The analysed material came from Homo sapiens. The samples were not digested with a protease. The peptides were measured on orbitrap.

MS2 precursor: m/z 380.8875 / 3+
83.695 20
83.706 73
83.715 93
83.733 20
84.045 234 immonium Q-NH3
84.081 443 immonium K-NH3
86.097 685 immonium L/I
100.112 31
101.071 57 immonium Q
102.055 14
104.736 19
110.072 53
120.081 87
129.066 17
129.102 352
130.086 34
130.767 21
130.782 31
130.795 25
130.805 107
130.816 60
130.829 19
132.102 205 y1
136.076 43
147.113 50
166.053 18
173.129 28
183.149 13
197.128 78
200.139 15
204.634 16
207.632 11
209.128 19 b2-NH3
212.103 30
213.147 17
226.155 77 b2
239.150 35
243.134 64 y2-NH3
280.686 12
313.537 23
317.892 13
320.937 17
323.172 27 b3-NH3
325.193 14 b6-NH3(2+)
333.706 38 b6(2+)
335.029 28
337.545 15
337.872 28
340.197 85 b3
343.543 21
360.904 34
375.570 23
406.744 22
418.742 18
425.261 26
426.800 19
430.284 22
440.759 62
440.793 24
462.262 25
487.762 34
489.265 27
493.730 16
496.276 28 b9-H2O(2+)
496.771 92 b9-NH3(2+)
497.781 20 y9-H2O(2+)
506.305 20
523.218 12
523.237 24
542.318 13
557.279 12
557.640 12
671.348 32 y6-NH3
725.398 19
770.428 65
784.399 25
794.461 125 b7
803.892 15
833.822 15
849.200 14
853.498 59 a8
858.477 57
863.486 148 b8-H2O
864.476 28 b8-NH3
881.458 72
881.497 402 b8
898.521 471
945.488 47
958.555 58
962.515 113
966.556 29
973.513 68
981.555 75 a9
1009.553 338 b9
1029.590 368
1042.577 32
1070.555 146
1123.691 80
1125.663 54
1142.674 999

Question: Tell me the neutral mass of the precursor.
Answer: 1139.641 Da, i.e. (m/z − 1.00728) × 3.

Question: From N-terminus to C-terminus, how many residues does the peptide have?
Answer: The peptide is 10 residues long.

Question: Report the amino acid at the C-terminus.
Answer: Leucine or isoleucine (L/I).

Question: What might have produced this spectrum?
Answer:
* KPNIGRQSQL	0.99

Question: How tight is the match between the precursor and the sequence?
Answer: The expected m/z is 380.8876, making the error -0.4 ppm.

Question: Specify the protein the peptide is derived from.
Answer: Protein strawberry notch homolog 2 (SBNO2, Q9Y2G9), residues 1095 to 1104.

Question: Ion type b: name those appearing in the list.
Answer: b2, b3, b6, b7, b8 and b9.

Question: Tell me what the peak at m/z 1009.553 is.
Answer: The annotation at m/z 1009.553 is b9, which stands for the first 9 residues (KPNIGRQSQ), charge 1+.